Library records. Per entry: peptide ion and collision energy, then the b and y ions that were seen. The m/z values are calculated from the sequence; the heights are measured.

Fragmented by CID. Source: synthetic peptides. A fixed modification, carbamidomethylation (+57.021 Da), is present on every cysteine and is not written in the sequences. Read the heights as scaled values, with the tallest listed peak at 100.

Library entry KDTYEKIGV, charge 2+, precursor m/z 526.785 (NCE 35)
1) 175.108, 10 "y2"
2) 208.647, 4 "y4++"
3) 244.129, 19 "b2"
4) 254.624, 4 "b4++"
5) 288.192, 9 "y3"
6) 345.177, 10 "b3"
7) 354.700, 6 "y6++"
8) 383.193, 6 "b6++"
9) 405.224, 1 "y7++"
10) 416.287, 19 "y4"
11) 439.735, 61 "b7++"
12) 462.737, 12 "y8++"
13) 468.245, 39 "b8++"
14) 508.240, 51 "b4"
15) 545.329, 20 "y5"
16) 637.283, 25 "b5"
17) 708.393, 22 "y6"
18) 765.378, 43 "b6"
19) 809.440, 67 "y7"
20) 878.462, 19 "b7"
21) 924.467, 100 "y8"
22) 935.483, 4 "b8"

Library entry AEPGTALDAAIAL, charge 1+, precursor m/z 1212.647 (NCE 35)
1) 640.330, 3 "b7"
2) 755.357, 5 "b8"
3) 826.394, 11 "b9"
4) 897.431, 36 "b10"
5) 1010.515, 100 "b11"
6) 1012.567, 41 "y11"
7) 1081.552, 77 "b12"

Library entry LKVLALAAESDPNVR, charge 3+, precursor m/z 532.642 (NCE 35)
1) 175.119, 4 "y1"
2) 242.186, 5 "b2"
3) 243.145, 26 "y4++"
4) 274.187, 3 "y2"
5) 300.659, 4 "y5++"
6) 319.734, 1 "b6++"
7) 341.255, 9 "b3"
8) 344.175, 8 "y6++"
9) 355.252, 9 "b7++"
10) 388.230, 5 "y3"
11) 390.771, 14 "b8++"
12) 408.696, 10 "y7++"
13) 444.215, 23 "y8++"
14) 454.339, 15 "b4"
15) 455.292, 63 "b9++"
16) 479.733, 32 "y9++"
17) 485.283, 100 "y4"
18) 498.808, 30 "b10++"
19) 525.376, 6 "b5"
20) 556.322, 69 "b11++"
21) 571.794, 11 "y11++"
22) 600.310, 43 "y5"
23) 604.848, 2 "b12++"
24) 628.336, 3 "y12++"
25) 638.460, 37 "b6"
26) 661.869, 2 "b13++"
27) 677.870, 4 "y13++"
28) 687.342, 72 "y6"
29) 709.497, 33 "b7"
30) 711.404, 11 "b14++"
31) 741.917, 1 "y14++"
32) 780.534, 19 "b8"
33) 816.385, 26 "y7"
34) 887.422, 6 "y8"
35) 909.577, 9 "b9"
36) 996.609, 1 "b10"
37) 1111.636, 7 "b11"